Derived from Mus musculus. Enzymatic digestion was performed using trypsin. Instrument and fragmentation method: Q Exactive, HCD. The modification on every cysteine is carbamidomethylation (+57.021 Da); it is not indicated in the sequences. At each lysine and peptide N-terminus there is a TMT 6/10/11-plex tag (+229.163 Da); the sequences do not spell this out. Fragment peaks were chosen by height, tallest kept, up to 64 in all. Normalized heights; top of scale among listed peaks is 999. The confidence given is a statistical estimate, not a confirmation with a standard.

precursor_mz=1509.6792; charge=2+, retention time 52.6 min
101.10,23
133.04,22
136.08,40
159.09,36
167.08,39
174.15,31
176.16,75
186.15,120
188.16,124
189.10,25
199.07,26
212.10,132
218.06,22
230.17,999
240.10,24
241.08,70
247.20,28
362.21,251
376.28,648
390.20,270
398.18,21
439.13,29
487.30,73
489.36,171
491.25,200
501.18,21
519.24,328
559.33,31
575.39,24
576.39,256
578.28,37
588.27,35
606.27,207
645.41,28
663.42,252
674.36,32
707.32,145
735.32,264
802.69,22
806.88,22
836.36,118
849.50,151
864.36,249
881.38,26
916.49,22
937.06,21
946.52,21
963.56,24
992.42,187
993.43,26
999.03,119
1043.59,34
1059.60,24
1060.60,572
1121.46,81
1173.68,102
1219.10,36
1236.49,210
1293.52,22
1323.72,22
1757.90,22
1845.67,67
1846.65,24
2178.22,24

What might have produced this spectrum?
- CESEEQEDGGGCYDIPNWSSLK	almost certain, 99%

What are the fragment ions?
230.17 = tag ion | 376.28 = y(1) | 1060.60 = y(7) | 519.24 = b(2) | 390.20 = b(1) | 735.32 = b(4) | 576.39 = y(3) | 663.42 = y(4) | 362.21 = a(1) | 864.36 = b(5) | 1236.49 = b(8) | 606.27 = b(3) | 491.25 = a(2) | 992.42 = b(6) | 489.36 = y(2) | 849.50 = y(5) | 707.32 = a(4) | 212.10 = internal PN | 836.36 = a(5) | 1173.68 = y(8) | 1121.46 = b(7) | 1845.67 = b(14) | 136.08 = imm. Y | 578.28 = a(3) | 159.09 = imm. W | 588.27 = b(3)-H2O | 439.13 = internal CYD | 645.41 = y(4)-H2O | 133.04 = imm. C(cam) | 218.06 = internal GC | 1293.52 = b(9) | 946.52 = y(6)-NH3 | 398.18 = internal PNW

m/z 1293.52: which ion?
The ion observed at m/z 1293.52 is b(9). It represents the first 9 residues (CESEEQEDG), charge 1+.